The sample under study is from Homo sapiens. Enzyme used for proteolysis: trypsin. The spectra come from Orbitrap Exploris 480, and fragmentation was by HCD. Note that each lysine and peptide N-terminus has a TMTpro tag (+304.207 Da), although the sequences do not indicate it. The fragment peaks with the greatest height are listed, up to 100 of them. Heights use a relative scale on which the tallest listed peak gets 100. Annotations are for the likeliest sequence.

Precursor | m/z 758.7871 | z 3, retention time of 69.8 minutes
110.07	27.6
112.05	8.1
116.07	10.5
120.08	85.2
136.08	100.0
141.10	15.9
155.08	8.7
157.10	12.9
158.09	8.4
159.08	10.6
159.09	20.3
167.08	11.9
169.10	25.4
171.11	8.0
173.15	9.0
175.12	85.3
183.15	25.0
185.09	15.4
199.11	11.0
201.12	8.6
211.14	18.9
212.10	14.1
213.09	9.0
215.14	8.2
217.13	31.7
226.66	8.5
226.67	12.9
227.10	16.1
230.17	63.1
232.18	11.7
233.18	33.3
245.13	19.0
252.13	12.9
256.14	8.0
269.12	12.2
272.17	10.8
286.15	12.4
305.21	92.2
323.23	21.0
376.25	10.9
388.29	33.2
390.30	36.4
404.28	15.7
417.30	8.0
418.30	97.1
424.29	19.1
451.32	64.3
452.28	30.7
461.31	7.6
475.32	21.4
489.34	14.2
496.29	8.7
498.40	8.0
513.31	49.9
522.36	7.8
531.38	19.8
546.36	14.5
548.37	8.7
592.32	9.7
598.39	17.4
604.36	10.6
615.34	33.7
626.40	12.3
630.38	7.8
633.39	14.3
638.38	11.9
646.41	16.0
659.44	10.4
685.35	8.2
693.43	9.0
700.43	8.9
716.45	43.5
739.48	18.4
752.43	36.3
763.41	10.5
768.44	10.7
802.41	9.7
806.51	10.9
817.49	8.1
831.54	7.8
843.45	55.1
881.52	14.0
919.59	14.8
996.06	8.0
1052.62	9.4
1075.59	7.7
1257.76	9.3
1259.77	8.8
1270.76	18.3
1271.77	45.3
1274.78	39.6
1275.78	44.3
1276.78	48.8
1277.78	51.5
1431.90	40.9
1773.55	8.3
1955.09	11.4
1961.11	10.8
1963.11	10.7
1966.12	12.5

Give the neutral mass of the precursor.
It comes to 2273.339 Da, via (m/z − 1.00728) × 3.

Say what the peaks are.
175.12 = y1 +R, 513.31 = y4 +PLQ, 626.40 = y5 +L, 739.48 = y6 +L, 1431.90 = y9 +PYK, 716.45 = y9(2+), 452.28 = b1 +F, 615.34 = b2 +Y, 843.45 = b4 +ID, 768.44 = b7(2+) +PYK, 881.52 = b9(2+) +LL, 158.09 = y1-17, 286.15 = y2-17, 496.29 = y4-17, 424.29 = a1, 700.43 = a3, 693.43 = internal-PYK, 806.51 = internal-PYKL, 919.59 = internal-PYKLL, 120.08 = Imm-F, 136.08 = Imm-Y, 305.21 = tag ion

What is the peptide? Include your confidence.
FYIDPYKLLPLQR
ID confidence: 99%

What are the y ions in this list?
y1, y4, y5, y6 and y9.